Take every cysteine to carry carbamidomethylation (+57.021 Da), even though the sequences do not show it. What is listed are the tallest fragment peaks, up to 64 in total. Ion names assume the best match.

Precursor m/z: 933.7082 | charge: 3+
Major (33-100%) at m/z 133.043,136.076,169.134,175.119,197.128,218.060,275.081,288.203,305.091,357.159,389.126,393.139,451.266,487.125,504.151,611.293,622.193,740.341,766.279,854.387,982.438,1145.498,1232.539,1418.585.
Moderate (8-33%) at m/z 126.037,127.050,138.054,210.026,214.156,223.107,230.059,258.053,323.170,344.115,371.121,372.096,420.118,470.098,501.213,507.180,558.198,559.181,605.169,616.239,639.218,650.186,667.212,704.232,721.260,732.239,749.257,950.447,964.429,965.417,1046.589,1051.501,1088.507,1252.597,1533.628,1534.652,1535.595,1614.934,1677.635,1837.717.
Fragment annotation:
| m/z | ion |
|---|---|
| 175.119 | y1 |
| 288.203 | y2 |
| 451.266 | y3 |
| 611.293 | y4 |
| 740.341 | y5 |
| 854.387 | y6 |
| 982.438 | y7 |
| 1145.498 | y8 |
| 1232.539 | y9 |
| 1418.585 | y11 |
| 1533.628 | y12 |
| 1837.717 | y15 |
| 275.081 | b2 |
| 389.126 | b3 |
| 504.151 | b4 |
| 667.212 | b5 |
| 766.279 | b6 |
| 964.429 | y7-H2O |
| 965.417 | y7-NH3 |
| 258.053 | b2-NH3 |
| 372.096 | b3-NH3 |
| 487.125 | b4-NH3 |
| 650.186 | b5-NH3 |
| 749.257 | b6-NH3 |
| 133.043 | a1 |
| 639.218 | a5 |
| 169.134 | int(VP-CO) |
| 197.128 | int(VP) |
| 218.060 | int(CG) |
| 305.091 | int(CGS) |
| 357.159 | int(PVC) |
| 393.139 | int(NDY) |
| 420.118 | int(CGSN(deam)) |
| 501.213 | int(PVCGS) |
| 507.180 | int(NNDY) |
| 616.239 | int(PVCGSN(deam)) |
| 136.076 | imm Y |
Peptide: CNNDYVPVCGSN(deam)GESYQNECYLR
Assignment confidence: 99%
Modifications: deamidation on N12; Formula: C114H167N33O44S3; Monoisotopic mass: 2798.1007 Da; Error: +0.7 ppm; Intensity explained: 81%; Bond coverage: 17 of 22

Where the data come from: Origin (species): Homo sapiens. Sample conditions: material: ejaculated spermatozoa. Digested with trypsin. Fragmentation | HCD.